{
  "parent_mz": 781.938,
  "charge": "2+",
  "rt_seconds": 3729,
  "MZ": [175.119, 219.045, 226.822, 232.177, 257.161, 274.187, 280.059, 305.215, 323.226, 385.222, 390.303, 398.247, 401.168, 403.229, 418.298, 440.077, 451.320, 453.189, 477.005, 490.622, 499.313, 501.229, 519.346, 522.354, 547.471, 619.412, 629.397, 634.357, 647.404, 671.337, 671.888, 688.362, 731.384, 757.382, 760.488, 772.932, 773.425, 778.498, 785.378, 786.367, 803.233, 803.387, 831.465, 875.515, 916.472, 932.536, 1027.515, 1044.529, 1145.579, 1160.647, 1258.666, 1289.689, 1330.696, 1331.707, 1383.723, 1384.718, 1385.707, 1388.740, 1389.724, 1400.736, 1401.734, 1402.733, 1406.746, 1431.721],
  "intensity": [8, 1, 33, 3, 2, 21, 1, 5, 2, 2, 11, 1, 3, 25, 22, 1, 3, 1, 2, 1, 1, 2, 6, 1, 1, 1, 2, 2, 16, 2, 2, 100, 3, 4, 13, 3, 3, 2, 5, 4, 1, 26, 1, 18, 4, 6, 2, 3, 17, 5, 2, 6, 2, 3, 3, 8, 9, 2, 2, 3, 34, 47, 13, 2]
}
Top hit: [TMTpro]-ITQIN[Deamidated]GIDEVR [99%]
PTMs: a TMTpro tag on the N-terminus and deamidation on N5
Chemical formula: C61[13C]7H116N16[15N]2O23
Calculated monoisotopic mass: 1561.8636 Da
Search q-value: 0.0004
Residues whose order the peaks leave open: I7-D8
Identified fragments: y6 at 688.362 | y7 at 803.387 | y3 at 403.229 | b1 at 418.298 | y2 at 274.187 | b5 at 875.515 | y10 at 1145.579 | b3 at 647.404 | b4 at 760.488 | a1 at 390.303 | y1 at 175.119 | b2 at 519.346 | b6 at 932.536 | b9 at 1289.689 | tag ion at 305.215 | b8 at 1160.647 | y7-H2O at 785.378 | y7-NH3 at 786.367 | y8 at 916.472 | N[Deamidated]GID internal at 401.168 | prec-NH3^2 at 773.425 | y9 at 1044.529 | prec-H2O^2 at 772.932 | y6-NH3 at 671.337 | y2-NH3 at 257.161 | y4-NH3 at 501.229 | y3-H2O at 385.222 | b3-H2O at 629.397 | a3 at 619.412

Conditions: Digestion was done with trypsin. Data were collected on Orbitrap Fusion Lumos.